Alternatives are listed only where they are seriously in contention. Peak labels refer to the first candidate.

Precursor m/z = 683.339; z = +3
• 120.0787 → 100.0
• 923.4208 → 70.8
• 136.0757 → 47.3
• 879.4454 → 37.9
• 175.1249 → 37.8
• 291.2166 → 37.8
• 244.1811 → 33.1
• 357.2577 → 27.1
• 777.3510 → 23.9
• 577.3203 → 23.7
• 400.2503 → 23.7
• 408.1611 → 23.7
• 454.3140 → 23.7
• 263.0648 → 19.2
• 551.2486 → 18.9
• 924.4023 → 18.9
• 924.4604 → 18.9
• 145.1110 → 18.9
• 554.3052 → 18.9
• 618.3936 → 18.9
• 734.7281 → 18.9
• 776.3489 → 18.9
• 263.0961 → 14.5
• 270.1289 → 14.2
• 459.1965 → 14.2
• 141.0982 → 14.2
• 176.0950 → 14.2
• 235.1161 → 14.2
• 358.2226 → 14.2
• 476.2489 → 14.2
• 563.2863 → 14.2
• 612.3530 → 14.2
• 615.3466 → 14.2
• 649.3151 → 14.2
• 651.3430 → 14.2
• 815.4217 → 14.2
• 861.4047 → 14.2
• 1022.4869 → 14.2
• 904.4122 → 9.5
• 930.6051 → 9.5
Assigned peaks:
  175.1249 y1
  476.2489 y4
  776.3489 y7
  923.4208 y8
  1022.4869 y9
  244.1811 b1
  357.2577 b2
  454.3140 b3
  879.4454 b6
  861.4047 b6-H2O
  263.0648 int. M(+15.99)D
  408.1611 int. PYM(+15.99)
  120.0787 Imm-F
  136.0757 Imm-Y
  145.1110 whole tag
Possible identities:
1. (+144.10)-VLPYM(+15.99)DFVFGNETEAR, 0.99
Bond coverage: 9 of 15; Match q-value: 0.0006; Protein: Adenosine kinase (COLO4_26991, A0A1R3HTF1); Protein positions: 209-224; Neutral mass: 2046.995 Da

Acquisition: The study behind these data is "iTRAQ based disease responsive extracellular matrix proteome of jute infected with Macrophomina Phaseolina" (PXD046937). Sample from Corchorus olitorius. Experimental condition: run type: fraction series; material: seedling extracellular matrix; extract: CaCl2-extracted cell wall proteins; itraq mix: uninfected control (114), Macrophomina phaseolina infected 24 h (115), 48 h (116), 96 h (117); fraction: SCX fraction 5. Digestion was done with trypsin. The peptides were measured on TripleTOF 6600.